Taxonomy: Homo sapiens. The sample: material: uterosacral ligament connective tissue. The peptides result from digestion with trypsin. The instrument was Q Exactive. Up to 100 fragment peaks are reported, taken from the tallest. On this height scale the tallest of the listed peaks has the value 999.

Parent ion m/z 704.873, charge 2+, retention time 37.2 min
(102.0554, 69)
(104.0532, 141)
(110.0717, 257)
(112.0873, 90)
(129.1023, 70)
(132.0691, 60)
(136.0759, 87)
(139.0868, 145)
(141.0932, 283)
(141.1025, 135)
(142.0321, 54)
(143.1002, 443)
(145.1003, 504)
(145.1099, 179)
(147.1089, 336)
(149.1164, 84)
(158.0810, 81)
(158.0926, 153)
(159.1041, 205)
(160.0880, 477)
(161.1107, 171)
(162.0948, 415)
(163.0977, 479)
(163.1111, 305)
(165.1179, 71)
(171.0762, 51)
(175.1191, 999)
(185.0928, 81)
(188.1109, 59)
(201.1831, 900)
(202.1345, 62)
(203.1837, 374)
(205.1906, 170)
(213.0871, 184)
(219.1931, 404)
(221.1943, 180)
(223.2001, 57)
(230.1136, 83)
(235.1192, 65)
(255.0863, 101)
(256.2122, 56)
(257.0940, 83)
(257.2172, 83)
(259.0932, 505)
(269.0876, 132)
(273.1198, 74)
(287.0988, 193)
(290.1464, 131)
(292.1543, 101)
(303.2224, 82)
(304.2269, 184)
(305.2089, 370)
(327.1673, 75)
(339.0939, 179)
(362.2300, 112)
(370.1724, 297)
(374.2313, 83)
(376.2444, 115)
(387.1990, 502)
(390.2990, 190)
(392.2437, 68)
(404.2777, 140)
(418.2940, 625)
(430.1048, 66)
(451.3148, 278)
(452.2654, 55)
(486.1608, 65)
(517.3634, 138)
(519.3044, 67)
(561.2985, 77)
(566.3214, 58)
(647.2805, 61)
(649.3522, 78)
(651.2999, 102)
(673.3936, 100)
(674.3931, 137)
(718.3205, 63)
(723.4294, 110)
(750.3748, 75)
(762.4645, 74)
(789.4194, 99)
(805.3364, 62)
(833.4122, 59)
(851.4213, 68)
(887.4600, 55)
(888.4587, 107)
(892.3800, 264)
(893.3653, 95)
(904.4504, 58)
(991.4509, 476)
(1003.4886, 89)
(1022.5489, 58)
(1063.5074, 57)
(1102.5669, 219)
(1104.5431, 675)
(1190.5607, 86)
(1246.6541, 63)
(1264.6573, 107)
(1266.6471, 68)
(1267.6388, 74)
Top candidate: (+304.21)-IVSSAMEPDR 0.99
Calculated monoisotopic mass: 1407.7335 Da | Cleavages seen: 7 of 9 | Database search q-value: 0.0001 | Protein: Complement factor H (CFH, P08603) | Organism: Homo sapiens | Precursor neutral mass: 1407.731 Da | Stretches of unproven order: M6-E7
Interpreted peaks: [(175.12, "y1"), (418.29, "b1"), (387.20, "y3"), (991.45, "y9"), (370.17, "y3-NH3"), (892.38, "y8"), (390.30, "a1"), (158.09, "y1-NH3"), (104.05, "immonium M"), (517.36, "b2"), (290.15, "y2"), (112.09, "immonium R-NH3"), (762.46, "b5"), (273.12, "y2-NH3"), (102.06, "immonium E"), (718.32, "y6"), (647.28, "y5"), (1022.55, "b7")]